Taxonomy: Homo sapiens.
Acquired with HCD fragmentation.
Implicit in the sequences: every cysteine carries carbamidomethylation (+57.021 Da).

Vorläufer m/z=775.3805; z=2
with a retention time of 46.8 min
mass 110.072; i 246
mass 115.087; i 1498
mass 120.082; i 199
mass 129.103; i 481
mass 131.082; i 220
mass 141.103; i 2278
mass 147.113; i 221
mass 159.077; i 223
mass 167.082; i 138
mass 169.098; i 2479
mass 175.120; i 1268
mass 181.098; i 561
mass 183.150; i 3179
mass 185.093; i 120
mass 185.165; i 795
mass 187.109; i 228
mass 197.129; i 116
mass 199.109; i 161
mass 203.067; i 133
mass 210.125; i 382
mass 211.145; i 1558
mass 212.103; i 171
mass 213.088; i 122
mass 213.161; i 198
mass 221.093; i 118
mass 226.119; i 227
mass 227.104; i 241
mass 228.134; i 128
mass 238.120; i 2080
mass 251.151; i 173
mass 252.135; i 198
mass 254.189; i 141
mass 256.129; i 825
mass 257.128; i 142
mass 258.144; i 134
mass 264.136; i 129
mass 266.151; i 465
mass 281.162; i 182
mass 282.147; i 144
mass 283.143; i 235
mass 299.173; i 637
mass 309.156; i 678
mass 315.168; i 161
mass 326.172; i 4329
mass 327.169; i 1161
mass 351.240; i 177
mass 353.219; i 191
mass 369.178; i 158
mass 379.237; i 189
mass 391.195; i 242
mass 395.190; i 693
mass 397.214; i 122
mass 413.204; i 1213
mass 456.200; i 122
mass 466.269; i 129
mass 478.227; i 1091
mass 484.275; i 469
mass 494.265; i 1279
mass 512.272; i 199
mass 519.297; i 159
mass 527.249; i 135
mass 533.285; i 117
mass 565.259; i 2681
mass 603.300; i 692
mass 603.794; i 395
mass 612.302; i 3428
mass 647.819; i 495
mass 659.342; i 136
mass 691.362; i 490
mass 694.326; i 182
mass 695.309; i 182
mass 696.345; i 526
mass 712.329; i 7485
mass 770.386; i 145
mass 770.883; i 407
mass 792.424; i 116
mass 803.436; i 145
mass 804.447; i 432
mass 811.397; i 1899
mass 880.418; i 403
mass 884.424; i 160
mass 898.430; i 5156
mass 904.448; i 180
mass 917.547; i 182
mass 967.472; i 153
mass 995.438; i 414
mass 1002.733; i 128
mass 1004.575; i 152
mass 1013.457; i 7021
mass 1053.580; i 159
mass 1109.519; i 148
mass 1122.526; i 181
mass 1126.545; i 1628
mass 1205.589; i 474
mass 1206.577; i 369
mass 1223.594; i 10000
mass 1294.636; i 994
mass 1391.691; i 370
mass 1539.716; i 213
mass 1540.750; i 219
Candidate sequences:
1. GTPAPLDSVFSSSER - 0.99
Chemical formula: C66H104N18O25 | Theoretical neutral mass: 1548.7420 Da | Precursor mass error: +2.9 ppm | Species: Homo sapiens | Neutral mass: 1548.746 Da
Fragment annotation: 175.120: y1 | 391.195: y3 | 478.227: y4 | 565.259: y5 | 712.329: y6 | 811.397: y7 | 898.430: y8 | 1013.457: y9 | 1126.545: y10 | 1223.594: y11 | 612.302: y11^2+ | 1294.636: y12 | 647.819: y12^2+ | 1391.691: y13 | 696.345: y13^2+ | 159.077: b2 | 256.129: b3 | 327.169: b4 | 695.309: y6-NH3 | 880.418: y8-H2O | 995.438: y9-H2O | 1109.519: y10-NH3 | 1205.589: y11-H2O | 1206.577: y11-NH3 | 603.300: y11-H2O^2+ | 238.120: b3-H2O | 309.156: b4-H2O | 519.297: b6-H2O | 131.082: a2 | 228.134: a3 | 299.173: a4 | 141.103: PA-CO internal | 169.098: PA internal | 181.098: TP-H2O internal | 183.150: PL-CO internal | 187.109: SV internal | 199.109: TP internal | 203.067: DS internal | 211.145: PL internal | 266.151: PAP internal | 326.172: PLD internal | 379.237: PAPL internal | 413.204: PLDS internal | 494.265: PAPLD internal | 512.272: PLDSV internal | 659.342: PLDSVF internal | 120.082: immonium F